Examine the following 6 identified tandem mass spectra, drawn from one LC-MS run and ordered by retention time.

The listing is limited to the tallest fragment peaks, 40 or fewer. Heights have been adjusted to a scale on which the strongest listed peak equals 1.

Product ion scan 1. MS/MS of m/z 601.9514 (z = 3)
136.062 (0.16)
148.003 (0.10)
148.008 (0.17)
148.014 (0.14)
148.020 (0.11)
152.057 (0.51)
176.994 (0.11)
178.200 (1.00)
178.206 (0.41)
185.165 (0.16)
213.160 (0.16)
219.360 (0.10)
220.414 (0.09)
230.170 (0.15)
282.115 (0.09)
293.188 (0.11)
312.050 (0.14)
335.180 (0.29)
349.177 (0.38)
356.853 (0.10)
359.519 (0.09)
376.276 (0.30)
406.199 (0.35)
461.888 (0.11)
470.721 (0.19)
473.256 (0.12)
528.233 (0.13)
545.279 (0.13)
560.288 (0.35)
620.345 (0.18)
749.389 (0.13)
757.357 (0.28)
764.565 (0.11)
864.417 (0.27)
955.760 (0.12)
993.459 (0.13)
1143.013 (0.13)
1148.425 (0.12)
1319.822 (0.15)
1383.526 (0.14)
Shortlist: {"(+229.16)-DQSHNEN(+0.98)EEDK(+229.16)": "99%"}
Fragment matches:
349.177,b4^2
406.199,b5^2
560.288,b3
376.276,y1
864.417,y5
470.721,b6^2
620.345,y3
230.170,cleaved tag
749.389,y4
528.233,b7^2
993.459,y6
473.256,b2

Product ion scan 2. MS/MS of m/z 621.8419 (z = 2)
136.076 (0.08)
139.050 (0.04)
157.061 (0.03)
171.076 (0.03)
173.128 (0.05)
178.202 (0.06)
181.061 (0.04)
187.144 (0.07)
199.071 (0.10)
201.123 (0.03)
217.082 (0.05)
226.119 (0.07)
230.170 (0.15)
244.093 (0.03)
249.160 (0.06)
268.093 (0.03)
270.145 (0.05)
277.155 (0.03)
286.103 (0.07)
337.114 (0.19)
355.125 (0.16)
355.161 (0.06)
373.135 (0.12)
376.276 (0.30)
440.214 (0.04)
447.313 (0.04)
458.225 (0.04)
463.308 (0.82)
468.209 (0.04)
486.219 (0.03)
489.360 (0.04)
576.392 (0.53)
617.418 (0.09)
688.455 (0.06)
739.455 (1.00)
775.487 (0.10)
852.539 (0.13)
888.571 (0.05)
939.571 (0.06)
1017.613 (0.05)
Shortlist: {"ESSSIYISK(+229.16)": "99%"}
Fragment matches:
739.455,y4
463.308,y2
576.392,y3
376.276,y1
230.170,cleaved tag
852.539,y5
373.135,b4-H2O
199.071,b2-H2O
136.076,imm(Y)
286.103,b3-H2O
249.160,internal IY-CO
939.571,y6
173.128,internal SI-CO
217.082,b2
277.155,internal IY
201.123,internal SI
486.219,b5-H2O

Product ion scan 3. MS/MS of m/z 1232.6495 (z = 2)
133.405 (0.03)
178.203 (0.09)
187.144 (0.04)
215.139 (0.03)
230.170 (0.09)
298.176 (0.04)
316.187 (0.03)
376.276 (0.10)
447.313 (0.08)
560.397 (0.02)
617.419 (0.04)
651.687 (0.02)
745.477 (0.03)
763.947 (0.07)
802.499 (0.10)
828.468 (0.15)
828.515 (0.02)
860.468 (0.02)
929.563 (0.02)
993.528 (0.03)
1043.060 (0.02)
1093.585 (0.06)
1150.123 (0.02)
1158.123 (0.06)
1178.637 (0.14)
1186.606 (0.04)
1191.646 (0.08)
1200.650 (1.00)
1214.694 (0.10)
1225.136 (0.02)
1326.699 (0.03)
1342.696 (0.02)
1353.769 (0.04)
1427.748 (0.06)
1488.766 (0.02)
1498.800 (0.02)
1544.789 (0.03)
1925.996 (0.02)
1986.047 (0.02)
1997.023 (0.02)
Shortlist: {"TITVSQDEGVRPSTTM(+15.99)QGLAK(+229.16)": "85%"}
Fragment matches:
1200.650,p-CH4SO^2
828.468,y14-CH4SO^2
1214.694,y10-CH4SO
376.276,y1
230.170,cleaved tag
447.313,y2
617.419,y4
298.176,b3-H2O
187.144,a2
1186.606,b11
316.187,b3
215.139,b2
745.477,y5
1986.047,y17-CH4SO
860.468,y14^2
929.563,y7-CH4SO
828.515,y6-CH4SO
560.397,y3

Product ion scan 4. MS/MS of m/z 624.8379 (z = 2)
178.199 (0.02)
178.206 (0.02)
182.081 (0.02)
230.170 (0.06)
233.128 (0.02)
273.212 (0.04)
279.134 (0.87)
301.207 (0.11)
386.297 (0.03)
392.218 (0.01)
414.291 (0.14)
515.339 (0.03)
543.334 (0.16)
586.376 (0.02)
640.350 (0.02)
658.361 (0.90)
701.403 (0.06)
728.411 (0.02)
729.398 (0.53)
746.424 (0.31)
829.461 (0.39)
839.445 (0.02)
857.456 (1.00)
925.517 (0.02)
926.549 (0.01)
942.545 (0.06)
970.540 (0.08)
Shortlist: {"(+229.16)-ALEDAQIPY": "99%"}
Fragment matches:
857.456,b6
658.361,b4
279.134,y2
729.398,b5
829.461,a6
543.334,b3
414.291,b2
301.207,b1
970.540,b7
701.403,a5
942.545,a7
230.170,cleaved tag
273.212,a1
386.297,a2
515.339,a3
839.445,b6-H2O
182.081,y1
640.350,b4-H2O
392.218,y3

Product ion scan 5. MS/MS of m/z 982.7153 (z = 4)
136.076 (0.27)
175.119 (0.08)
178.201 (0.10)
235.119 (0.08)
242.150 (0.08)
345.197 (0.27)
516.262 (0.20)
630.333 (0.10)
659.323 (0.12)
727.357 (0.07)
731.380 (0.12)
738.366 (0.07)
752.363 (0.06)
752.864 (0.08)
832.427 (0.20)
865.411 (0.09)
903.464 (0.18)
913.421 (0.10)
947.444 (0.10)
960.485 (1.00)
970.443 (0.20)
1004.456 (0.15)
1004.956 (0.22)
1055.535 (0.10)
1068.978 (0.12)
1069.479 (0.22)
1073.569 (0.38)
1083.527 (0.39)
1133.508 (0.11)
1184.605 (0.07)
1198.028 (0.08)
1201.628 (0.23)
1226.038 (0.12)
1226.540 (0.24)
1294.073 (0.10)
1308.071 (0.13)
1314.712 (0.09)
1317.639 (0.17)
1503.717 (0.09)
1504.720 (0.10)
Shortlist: {"(+229.16)-N(+0.98)GNPNGEGLPHWPEYDEQEGYLQIGATTQQAQR": "98%"}
Fragment matches:
960.485,y9
1083.527,b9
1073.569,y10
136.076,imm(Y)
345.197,b1
1226.540,b20^2 13C
1201.628,y11
1069.479,b17^2 13C
1004.956,b16^2 13C
970.443,b8
516.262,b3
832.427,y7
903.464,y8
1317.639,b11
1004.456,b16^2
1068.978,b17^2
731.380,y6
659.323,b11^2
1226.038,b20^2
913.421,b7
1504.720,b12 13C
1055.535,a9
630.333,y5
1503.717,b12
1314.712,y12
865.411,b14^2
752.864,b12^2 13C
175.119,y1
235.119,internal PH
242.150,internal LQ
1184.605,y11-NH3
727.357,b5
752.363,b12^2

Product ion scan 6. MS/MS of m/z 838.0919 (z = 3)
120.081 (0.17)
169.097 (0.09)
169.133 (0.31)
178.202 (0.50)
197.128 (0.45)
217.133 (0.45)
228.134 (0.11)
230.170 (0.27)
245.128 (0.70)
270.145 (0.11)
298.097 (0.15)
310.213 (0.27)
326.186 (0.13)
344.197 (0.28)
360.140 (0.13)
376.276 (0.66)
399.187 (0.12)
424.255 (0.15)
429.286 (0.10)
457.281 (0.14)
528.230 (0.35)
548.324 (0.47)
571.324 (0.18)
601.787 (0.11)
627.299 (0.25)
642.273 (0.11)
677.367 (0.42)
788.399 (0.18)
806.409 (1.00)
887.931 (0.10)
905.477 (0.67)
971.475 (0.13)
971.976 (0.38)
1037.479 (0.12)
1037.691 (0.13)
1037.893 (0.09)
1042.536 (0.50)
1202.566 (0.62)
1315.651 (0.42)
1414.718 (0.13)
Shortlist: {"FPVLNPATEEVIC(+57.02)HVEEGDK(+229.16)": "99%"}
Fragment matches:
806.409,y5
245.128,b2
905.477,y6
376.276,y1
1202.566,y8
1042.536,y7
548.324,y3
217.133,a2
197.128,internal PV
1315.651,y9
677.367,y4
528.230,internal PATEE
169.133,internal PV-CO
344.197,b3
230.170,cleaved tag
310.213,internal PVL
627.299,internal PATEEV
788.399,y5-H2O
571.324,b5
120.081,imm(F)
424.255,internal PVLN
298.097,internal C(+57.02)H
457.281,b4
326.186,b3-H2O
971.475,y15^2
360.140,internal TEE
1414.718,y10
399.187,internal PATE
270.145,internal PAT
601.787,y8^2
228.134,internal LN
429.286,a4
169.097,internal PA

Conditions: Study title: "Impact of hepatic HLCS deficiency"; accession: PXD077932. The sample was obtained from Mus musculus. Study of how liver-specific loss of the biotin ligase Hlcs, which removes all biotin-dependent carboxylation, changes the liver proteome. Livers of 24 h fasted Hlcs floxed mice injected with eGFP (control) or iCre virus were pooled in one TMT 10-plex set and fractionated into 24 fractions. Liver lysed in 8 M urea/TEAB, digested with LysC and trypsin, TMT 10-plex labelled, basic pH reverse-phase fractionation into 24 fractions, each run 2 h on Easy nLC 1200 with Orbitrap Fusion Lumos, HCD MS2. Sample conditions: run type: fraction series; material: liver; genotype: Hlcs floxed; time: 24 h fasted; tmt mix: eGFP-injected control and iCre-injected Hlcs liver knockout; fraction: 20. Digestion was done with trypsin. Run on Orbitrap Fusion Lumos, fragmented with HCD.